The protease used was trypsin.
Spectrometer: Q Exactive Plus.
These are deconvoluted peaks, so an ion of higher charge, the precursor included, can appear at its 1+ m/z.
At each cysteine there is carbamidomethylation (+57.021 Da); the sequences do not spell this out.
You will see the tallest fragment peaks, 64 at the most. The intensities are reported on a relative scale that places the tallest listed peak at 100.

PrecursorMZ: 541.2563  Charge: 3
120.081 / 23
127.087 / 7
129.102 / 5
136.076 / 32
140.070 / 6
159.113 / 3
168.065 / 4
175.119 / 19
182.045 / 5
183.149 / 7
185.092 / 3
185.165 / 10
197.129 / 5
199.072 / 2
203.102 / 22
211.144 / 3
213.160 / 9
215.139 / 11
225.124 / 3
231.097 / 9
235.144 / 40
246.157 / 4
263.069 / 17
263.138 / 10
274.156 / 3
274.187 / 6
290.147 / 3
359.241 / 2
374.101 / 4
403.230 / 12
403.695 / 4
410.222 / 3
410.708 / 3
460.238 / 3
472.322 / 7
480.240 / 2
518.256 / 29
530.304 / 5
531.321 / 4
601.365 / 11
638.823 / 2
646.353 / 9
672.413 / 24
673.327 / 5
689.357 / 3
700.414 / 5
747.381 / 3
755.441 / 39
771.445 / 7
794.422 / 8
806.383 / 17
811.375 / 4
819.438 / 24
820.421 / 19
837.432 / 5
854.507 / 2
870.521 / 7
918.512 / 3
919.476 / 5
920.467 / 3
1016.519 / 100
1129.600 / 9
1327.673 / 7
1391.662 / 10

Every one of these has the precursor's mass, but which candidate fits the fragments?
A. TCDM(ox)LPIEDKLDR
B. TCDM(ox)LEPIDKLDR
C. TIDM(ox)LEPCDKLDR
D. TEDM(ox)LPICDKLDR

TEDM(ox)LPICDKLDR, option D.

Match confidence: high, 99%
What each peak is:
m/z 1016.519: y(8)
m/z 203.102: a(2)
m/z 175.119: y(1)
m/z 806.383: y(6)
m/z 403.230: y(3)
m/z 1391.662: y(11)
m/z 1129.600: y(9)
m/z 646.353: y(5)
m/z 231.097: b(2)
m/z 1327.673: y(11)-CH4SO
m/z 919.476: y(7)
m/z 531.321: y(4)
m/z 403.695: y(6)(2+)
m/z 290.147: y(2)
m/z 460.238: y(7)(2+)
m/z 638.823: y(10)(2+)